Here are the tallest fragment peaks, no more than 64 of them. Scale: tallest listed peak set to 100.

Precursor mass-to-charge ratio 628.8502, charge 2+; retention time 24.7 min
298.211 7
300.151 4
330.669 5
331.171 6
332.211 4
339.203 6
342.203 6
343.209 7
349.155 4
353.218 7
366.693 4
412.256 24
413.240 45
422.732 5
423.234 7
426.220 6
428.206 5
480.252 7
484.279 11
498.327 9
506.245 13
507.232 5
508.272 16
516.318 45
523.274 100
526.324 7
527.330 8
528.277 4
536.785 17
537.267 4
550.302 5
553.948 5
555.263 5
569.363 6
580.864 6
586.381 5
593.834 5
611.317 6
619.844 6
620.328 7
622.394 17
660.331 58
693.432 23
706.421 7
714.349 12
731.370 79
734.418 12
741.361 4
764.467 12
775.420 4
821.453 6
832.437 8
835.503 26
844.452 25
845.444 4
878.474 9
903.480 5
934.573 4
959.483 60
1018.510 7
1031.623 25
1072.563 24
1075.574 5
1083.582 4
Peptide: ALIN(+0.98)IAHPNHR (almost certain, 99%)
Chemical formula: C55H89N19O15
Theoretical neutral mass: 1255.6786 Da
Cleavages seen: 7 of 10
Precursor neutral mass: 1255.686 Da
Order not shown by the fragments: A1-L2, N9-R11
Ion assignments: 426.220 is y_3 +NHR, 523.274 is y_4 +P, 660.331 is y_5 +H, 330.669 is y_5^2, 731.370 is y_6 +A, 844.452 is y_7 +I, 422.732 is y_7^2, 959.483 is y_8 +N(+0.98), 1072.563 is y_9 +I, 536.785 is y_9^2, 298.211 is b_3 +ALI, 413.240 is b_4 +N(+0.98), 526.324 is b_5 +I, 734.418 is b_7 +AH, 506.245 is y_4-17, 714.349 is y_6-17, 528.277 is y_9-17^2, 498.327 is a_5, 706.421 is a_7, 619.844 is parent-18^2, 620.328 is parent-17^2, 342.203 is int(LIN(+0.98))

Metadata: The sample derives from Adineta vaga. Proteolysis: trypsin. Acquired on timsTOF Pro.